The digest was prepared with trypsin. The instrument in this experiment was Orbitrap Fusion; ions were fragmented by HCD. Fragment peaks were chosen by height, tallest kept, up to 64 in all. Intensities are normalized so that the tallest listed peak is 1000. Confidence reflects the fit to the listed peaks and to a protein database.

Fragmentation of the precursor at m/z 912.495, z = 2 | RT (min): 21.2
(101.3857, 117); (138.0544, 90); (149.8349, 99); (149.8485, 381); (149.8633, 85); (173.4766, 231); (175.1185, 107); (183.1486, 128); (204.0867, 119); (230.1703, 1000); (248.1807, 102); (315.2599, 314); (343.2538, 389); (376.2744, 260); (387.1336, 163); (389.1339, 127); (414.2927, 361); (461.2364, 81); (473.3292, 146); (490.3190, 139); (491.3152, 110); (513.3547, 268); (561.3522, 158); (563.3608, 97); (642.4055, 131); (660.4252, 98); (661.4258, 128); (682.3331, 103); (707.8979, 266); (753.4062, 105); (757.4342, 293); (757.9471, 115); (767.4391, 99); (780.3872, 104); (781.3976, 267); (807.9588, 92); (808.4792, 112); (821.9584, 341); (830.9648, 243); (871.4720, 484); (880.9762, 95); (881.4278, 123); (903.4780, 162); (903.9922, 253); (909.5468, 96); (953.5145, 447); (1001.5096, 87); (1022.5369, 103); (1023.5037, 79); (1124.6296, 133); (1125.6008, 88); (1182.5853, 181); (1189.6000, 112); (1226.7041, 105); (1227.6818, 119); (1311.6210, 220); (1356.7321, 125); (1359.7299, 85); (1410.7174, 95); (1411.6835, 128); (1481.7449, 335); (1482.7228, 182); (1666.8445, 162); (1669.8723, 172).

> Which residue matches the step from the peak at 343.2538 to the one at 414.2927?
The interval measures 71.0389 and matches alanine (A), residue mass 71.0371.

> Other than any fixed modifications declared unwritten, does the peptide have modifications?
Yes, the peptide is modified: a TMT 6/10/11-plex tag on the N-terminus and a TMT 6/10/11-plex tag on K9.

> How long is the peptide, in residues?
Number of residues: 12.

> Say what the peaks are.
230.1703 is tag ion, 315.2599 is a1, 343.2538 is b1, 414.2927 is b2, 513.3547 is b3, 642.4055 is b4, 707.8979 is b9(2+), 757.4342 is b10(2+), 767.4391 is y4, 821.9584 is b11(2+), 871.4720 is b6, 903.4780 is parent-H2O(2+), 903.9922 is parent-NH3(2+), 953.5145 is y6, 1182.5853 is y8, 1311.6210 is y9, 1410.7174 is y10, 1481.7449 is y11

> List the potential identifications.
[+229.1629]-IAVENDGEK[+229.1629]VEY
Match confidence: 99%

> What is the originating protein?
rRNA 2'-O-methyltransferase fibrillarin (CHLRE_02g077300v5, A8IA86), residues 117 to 128.